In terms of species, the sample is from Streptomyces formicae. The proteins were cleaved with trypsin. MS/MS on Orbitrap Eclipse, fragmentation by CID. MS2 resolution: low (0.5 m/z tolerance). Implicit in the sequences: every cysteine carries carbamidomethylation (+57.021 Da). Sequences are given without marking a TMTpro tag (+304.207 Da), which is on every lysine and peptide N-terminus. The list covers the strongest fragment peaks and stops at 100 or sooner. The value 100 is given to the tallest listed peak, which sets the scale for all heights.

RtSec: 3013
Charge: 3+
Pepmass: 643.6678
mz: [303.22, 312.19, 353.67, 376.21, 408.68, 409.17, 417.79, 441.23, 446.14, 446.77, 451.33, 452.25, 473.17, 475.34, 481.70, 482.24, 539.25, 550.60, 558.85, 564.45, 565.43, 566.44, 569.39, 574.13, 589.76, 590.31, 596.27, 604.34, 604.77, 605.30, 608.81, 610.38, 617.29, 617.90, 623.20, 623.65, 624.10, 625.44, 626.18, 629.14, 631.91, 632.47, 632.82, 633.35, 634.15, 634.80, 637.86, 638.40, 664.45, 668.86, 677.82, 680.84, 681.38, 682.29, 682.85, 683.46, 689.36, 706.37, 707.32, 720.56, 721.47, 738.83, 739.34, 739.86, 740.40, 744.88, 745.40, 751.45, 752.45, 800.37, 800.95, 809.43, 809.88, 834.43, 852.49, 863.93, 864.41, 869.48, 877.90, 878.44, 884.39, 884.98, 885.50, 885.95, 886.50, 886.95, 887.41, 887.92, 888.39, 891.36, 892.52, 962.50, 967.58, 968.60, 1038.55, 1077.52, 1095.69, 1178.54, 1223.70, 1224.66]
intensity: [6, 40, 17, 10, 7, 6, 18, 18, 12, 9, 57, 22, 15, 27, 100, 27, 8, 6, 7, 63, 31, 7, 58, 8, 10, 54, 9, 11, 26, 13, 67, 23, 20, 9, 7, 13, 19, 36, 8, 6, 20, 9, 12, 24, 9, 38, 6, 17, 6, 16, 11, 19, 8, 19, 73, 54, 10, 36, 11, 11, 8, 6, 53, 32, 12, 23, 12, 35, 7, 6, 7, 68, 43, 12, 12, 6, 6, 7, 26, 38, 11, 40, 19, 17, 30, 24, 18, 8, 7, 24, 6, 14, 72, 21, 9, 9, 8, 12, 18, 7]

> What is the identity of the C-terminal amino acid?
R, arginine.

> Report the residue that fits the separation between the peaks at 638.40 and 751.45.
The two peaks differ by 113.05; this matches leucine or isoleucine (L/I), residue mass 113.08.

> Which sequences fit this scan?
GLYITDAGQHQEHR
Estimated confidence: 0.99
Alternatives: none

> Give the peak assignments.
y2 = 312.19; y3 = 441.23; y4 = 569.39; y5 = 706.37; y5++ = 353.67; y6 = 834.43; y7 = 891.36; y8 = 962.50; y8++ = 481.70; y9 = 1077.52; y10 = 1178.54; y10++ = 589.76; b2 = 475.34; b3 = 638.40; b4 = 751.45; b5 = 852.49; b6 = 967.58; b7 = 1038.55; b8 = 1095.69; b9 = 1223.70; b10++ = 680.84; b11++ = 744.88; b12++ = 809.43; b13++ = 878.44; y5-NH3 = 689.36; a3 = 610.38; y5 iso1 = 707.32; b4 iso1 = 752.45; y7 iso1 = 892.52; b6 iso1 = 968.60; b9 iso1 = 1224.66